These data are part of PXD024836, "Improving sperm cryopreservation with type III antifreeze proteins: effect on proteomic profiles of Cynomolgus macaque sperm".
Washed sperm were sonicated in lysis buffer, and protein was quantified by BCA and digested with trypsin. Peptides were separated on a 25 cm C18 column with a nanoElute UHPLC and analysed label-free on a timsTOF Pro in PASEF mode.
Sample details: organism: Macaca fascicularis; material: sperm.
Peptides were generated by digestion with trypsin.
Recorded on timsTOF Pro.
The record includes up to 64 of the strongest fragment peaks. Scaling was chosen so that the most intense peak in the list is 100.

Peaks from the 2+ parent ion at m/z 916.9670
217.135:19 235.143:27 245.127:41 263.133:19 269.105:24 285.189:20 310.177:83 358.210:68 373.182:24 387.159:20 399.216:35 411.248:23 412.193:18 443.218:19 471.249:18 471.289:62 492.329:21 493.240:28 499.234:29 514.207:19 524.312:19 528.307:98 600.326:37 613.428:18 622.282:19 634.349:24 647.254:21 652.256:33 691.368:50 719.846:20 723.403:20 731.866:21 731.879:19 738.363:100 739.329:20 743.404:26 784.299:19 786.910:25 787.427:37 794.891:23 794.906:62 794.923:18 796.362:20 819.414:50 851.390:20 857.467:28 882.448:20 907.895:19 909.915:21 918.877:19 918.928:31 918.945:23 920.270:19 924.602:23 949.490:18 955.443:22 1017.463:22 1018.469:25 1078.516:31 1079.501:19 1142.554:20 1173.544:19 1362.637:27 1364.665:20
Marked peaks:
217.135,a2
245.127,b2
310.177,y2
358.210,b3
399.216,internal IGID
471.289,b4
528.307,b5
634.349,y5
691.368,y6
738.363,y13^2
794.906,y14^2
819.414,y7
1142.554,b10
1362.637,y12
Ranked matches:
1. MILIGIDEEQGPQVYK (0.85)
2. none of these (0.15)
PTMs: none
Molecular formula: C82H133N19O26S
Calculated monoisotopic mass: 1831.9390 Da
Share of listed intensity explained: 40%
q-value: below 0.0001
Peptide ends: one end was not made by the enzyme